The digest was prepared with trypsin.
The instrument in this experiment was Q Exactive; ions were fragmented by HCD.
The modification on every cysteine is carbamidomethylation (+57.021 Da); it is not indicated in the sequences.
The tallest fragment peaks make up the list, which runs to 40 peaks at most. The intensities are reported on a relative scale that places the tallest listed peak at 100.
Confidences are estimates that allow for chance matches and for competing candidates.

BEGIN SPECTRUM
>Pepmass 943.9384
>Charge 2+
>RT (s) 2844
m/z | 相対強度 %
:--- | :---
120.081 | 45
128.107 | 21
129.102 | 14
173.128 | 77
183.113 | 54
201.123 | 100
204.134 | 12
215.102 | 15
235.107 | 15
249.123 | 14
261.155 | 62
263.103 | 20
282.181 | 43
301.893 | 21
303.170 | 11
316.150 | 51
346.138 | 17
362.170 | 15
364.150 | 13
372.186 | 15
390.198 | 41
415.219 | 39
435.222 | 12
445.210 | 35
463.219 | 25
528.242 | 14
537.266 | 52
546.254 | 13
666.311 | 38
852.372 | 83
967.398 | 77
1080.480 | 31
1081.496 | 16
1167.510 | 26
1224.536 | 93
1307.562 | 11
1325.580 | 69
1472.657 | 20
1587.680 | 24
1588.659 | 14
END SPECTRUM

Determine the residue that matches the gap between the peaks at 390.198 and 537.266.
They sit 147.068 apart, and that matches phenylalanine (F) (residue mass 147.068).

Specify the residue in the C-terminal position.
K (lysine).

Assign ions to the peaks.
120.08 (immonium F) | 129.10 (y1-18) | 173.13 (a2) | 183.11 (b2-18) | 201.12 (b2) | 204.13 (y2) | 215.10 (internal VD) | 235.11 (internal DF-28) | 249.12 (internal FT) | 261.16 (y3) | 263.10 (internal DF) | 282.18 (b3-18) | 316.15 (internal TVD) | 346.14 (internal DFT-18) | 362.17 (internal VDF) | 364.15 (internal DFT) | 372.19 (y4-18) | 390.20 (y4) | 415.22 (b4) | 463.22 (internal TVDF) | 537.27 (y5) | 666.31 (y6) | 852.37 (y8) | 967.40 (y9) | 1080.48 (y10) | 1167.51 (y11) | 1224.54 (y12) | 1307.56 (y13-18) | 1325.58 (y13) | 1472.66 (y14) | 1587.68 (y15)

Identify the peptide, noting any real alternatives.
VTVDFTGSIDGEEFEGGK
Estimated probability: 99%

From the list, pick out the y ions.
y2, y3, y4, y5, y6, y8, y9, y10, y11, y12, y13, y14 and y15.